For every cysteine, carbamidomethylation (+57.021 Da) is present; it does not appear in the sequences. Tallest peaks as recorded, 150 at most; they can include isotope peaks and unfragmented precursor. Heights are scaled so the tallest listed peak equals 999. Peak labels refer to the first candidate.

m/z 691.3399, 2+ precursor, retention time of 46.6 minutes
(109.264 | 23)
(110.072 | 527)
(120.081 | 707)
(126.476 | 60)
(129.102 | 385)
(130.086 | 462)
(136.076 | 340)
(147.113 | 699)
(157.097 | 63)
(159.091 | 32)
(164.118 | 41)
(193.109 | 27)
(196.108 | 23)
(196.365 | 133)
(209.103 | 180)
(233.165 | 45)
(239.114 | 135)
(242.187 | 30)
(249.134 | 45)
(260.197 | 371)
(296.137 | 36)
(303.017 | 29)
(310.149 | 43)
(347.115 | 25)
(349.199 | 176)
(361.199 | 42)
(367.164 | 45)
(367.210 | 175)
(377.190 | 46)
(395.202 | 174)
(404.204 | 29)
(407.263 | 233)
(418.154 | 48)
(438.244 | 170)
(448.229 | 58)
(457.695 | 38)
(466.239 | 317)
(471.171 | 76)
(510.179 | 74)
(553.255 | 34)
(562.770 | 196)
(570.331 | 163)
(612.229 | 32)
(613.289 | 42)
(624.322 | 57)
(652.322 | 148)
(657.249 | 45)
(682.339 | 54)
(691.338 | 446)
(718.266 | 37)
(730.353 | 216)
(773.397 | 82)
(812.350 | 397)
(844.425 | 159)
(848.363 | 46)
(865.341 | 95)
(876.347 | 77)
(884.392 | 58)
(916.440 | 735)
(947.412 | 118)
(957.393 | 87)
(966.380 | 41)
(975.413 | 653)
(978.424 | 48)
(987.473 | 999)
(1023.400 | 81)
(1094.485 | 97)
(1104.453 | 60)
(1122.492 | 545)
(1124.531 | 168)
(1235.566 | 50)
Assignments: 147.113 y1, 260.197 y2, 407.263 y3, 570.331 y4, 730.353 y5, 916.440 y6, 987.473 y7, 1124.531 y8, 562.770 y8²⁺, 613.289 y9²⁺, 157.097 b2, 395.202 b4, 466.239 b5, 652.322 b6, 812.350 b7, 975.413 b8, 1122.492 b9, 1235.566 b10, 130.086 y1-NH3, 242.187 y2-H2O, 377.190 b4-H2O, 448.229 b5-H2O, 957.393 b8-H2O, 129.102 a2, 367.210 a4, 438.244 a5, 624.322 a6, 947.412 a8, 1094.485 a9, 682.339 precursor-H2O²⁺, 691.338 precursor²⁺, 209.103 internal HA, 239.114 internal TH, 296.137 internal GTH, 310.149 internal THA, 347.115 internal WC, 418.154 internal AWC, 471.171 internal CYF, 510.179 internal WCY, 657.249 internal WCYF, 110.072 immonium H, 120.081 immonium F, 136.076 immonium Y, 159.091 immonium W
Best hit: VGTHAWCYFIK (confidence 0.99)
Mods: only the fixed ones
Formula: C66H92N16O15S
Theoretical neutral mass: 1380.6649 Da
Error: +0.3 ppm
Bond coverage: 9 of 10
Source protein: Fucose-specific lectin (SMACR_08704, A0A8S8ZP26)
Location: 128-138
Taxon: Sordaria macrospora
Order taken from the database: V1-G2

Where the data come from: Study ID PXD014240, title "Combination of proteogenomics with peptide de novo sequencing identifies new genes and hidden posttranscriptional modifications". The analysed material came from Sordaria macrospora. The sample: strain: R19027 (wild type); genotype: wild type; genome: PRJNA391581; material: mycelium; time: 7 days; medium: BMM liquid medium; method: trypsin digestion, pH 8. Protein cleavage by trypsin.